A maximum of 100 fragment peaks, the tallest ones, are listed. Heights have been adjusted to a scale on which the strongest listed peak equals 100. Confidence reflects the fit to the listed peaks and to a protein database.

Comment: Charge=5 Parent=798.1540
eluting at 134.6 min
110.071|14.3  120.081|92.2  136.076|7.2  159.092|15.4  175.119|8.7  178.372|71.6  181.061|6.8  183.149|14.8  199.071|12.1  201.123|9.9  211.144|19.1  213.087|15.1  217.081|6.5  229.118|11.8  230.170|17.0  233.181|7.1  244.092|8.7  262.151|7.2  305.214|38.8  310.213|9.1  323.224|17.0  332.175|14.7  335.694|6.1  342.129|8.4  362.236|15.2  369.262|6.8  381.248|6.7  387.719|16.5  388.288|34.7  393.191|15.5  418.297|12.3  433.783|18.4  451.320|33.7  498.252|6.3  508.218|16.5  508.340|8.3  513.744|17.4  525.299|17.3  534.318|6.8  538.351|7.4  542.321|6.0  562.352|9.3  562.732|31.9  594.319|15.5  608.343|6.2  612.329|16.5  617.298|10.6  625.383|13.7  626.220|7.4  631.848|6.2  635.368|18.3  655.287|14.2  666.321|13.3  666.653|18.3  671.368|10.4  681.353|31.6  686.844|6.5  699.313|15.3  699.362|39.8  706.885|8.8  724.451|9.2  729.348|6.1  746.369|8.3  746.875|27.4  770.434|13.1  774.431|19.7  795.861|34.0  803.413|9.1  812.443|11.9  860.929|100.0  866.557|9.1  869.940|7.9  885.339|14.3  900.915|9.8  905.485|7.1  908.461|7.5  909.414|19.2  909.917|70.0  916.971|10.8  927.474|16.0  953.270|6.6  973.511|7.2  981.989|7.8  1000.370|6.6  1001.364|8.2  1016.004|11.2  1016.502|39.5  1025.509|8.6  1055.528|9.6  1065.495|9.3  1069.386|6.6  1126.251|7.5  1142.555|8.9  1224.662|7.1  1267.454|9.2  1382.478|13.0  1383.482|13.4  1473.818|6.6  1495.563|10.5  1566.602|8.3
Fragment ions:
- y1, 175.119
- y2, 262.151
- y3, 393.191
- y4, 508.218
- y5, 655.287
- y7, 885.339
- y8, 1000.370
- b1, 362.236
- b2, 525.299
- b3, 612.329
- b4, 699.362
- b5, 812.443
- b6, 927.474
- b7, 1055.528
- y9-H3PO4, 1069.386
- b3-H2O, 594.319
- b4-H2O, 681.353
- a4, 671.368
- internal PLV, 310.213
- internal PDE, 342.129
- internal PLVA, 381.248
- internal PDEK[TMTpro], 774.431
- immonium F, 120.081
- immonium Y, 136.076
- cleaved tag, 305.214
Proposed peptide: [TMTpro]-GYSSLDQS[Phospho]PDEK[TMTpro]PLVALDTDS[Phospho]DDDFDMSR
Confidence: 50%
Close rivals: [TMTpro]-GYSSLDQSPDEK[TMTpro]PLVALDT[Phospho]DS[Phospho]DDDFDMSR (45%)
Protein match: Protein FAM219A (Fam219a, Q9D772); Species: Mus musculus; Observed mass: 3985.734 Da

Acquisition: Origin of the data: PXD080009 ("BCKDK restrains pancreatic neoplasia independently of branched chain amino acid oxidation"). Sampled organism(s): Mus musculus. Sample conditions: material: pancreas tissue; extract: phosphopeptide enrichment (Fe-NTA). Digestion: trypsin. Fragmentation by HCD; spectra measured on Orbitrap Fusion Lumos.